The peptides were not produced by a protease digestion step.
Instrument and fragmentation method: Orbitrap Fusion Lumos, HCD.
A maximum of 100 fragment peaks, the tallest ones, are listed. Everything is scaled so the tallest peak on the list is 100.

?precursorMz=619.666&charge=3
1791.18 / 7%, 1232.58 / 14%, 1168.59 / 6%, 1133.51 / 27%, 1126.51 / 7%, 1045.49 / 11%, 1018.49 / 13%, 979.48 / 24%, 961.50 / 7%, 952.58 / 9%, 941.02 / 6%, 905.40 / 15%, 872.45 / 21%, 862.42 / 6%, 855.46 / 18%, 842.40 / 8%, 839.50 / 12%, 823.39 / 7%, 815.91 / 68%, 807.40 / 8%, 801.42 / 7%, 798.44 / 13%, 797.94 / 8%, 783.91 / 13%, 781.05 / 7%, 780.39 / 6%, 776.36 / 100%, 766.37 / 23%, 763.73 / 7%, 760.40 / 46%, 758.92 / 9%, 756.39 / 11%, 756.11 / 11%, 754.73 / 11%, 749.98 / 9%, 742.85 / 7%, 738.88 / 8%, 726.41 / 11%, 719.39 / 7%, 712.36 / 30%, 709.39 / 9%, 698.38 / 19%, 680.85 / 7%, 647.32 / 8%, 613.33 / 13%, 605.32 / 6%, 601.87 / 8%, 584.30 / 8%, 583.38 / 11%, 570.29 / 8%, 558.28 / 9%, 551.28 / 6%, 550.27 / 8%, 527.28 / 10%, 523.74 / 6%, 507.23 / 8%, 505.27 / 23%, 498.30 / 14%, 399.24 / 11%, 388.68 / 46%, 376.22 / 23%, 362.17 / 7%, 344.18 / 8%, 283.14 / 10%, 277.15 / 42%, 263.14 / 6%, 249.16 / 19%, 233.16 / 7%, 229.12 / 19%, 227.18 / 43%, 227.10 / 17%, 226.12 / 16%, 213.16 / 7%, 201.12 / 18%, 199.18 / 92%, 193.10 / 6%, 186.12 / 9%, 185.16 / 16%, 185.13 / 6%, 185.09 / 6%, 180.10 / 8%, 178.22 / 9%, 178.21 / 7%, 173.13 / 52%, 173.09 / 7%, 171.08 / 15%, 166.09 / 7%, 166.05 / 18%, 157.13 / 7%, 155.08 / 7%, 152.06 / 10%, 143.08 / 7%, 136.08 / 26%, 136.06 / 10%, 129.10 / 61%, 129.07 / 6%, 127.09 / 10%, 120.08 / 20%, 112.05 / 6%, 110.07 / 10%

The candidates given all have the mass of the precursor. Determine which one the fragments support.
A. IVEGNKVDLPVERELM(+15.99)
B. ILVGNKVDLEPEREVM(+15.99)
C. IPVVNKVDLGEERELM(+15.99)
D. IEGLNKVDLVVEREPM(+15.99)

B, sequence ILVGNKVDLEPEREVM(+15.99). Matching the b and y ions to the spectrum gives 4 for A, 15 for B, 2 for C and 6 for D.

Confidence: confident, 99%
Fragment matches:
y6: 776.36
a2: 199.18
y14 2+: 815.91
y6 2+: 388.68
b2: 227.18
y6-CH4SO: 712.36
y9: 1133.51
y13 2+: 766.37
y15 2+: 872.45
y2-CH4SO: 201.12
y1: 166.05
y7: 905.40
y10: 1232.58
y8: 1018.49
y14-CH4SO 2+: 783.91
b8: 839.50
int VGNK: 399.24
b9: 952.58
y4: 550.27
y11 2+: 680.85
y10-CH4SO: 1168.59